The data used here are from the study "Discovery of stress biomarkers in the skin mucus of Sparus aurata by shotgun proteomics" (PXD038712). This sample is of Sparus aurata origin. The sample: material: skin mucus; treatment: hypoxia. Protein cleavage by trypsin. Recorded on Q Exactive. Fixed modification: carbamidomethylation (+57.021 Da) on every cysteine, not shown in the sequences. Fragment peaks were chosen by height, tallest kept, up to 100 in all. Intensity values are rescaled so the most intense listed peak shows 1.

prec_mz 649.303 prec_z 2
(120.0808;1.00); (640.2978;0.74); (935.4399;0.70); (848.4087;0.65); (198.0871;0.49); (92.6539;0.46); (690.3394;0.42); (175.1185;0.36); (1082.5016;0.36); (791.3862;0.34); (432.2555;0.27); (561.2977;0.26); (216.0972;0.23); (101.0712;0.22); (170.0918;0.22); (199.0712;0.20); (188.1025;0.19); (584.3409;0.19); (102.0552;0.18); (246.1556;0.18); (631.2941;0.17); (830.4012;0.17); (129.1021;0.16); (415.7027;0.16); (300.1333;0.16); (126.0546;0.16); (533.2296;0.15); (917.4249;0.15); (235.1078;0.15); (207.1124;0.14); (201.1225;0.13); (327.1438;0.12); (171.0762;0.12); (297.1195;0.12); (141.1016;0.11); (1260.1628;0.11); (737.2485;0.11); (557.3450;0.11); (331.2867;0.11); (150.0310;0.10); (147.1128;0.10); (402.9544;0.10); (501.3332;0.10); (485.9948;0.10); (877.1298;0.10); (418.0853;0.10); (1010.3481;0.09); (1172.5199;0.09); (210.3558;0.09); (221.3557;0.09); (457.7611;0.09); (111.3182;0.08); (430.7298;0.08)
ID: QSFSGTEESVAR
P(correct): 0.99
Alternatives: none close
Theoretical neutral mass: 1296.5946 Da
Intensity explained: 65%
Bond coverage: 9 of 11
Observed mass: 1296.591 Da
Labelled peaks: 120.0808 is imm. F | 640.2978 is precursor-H2O 2+ | 935.4399 is y9 | 848.4087 is y8 | 198.0871 is b2-H2O | 690.3394 is y6 | 175.1185 is y1 | 1082.5016 is y10 | 791.3862 is y7 | 432.2555 is y4 | 561.2977 is y5 | 216.0972 is b2 | 101.0712 is a1 | 199.0712 is b2-NH3 | 188.1025 is a2 | 102.0552 is imm. E | 246.1556 is y2 | 830.4012 is y8-H2O | 415.7027 is y8-H2O 2+ | 917.4249 is y9-H2O | 235.1078 is internal SF | 207.1124 is internal SF-CO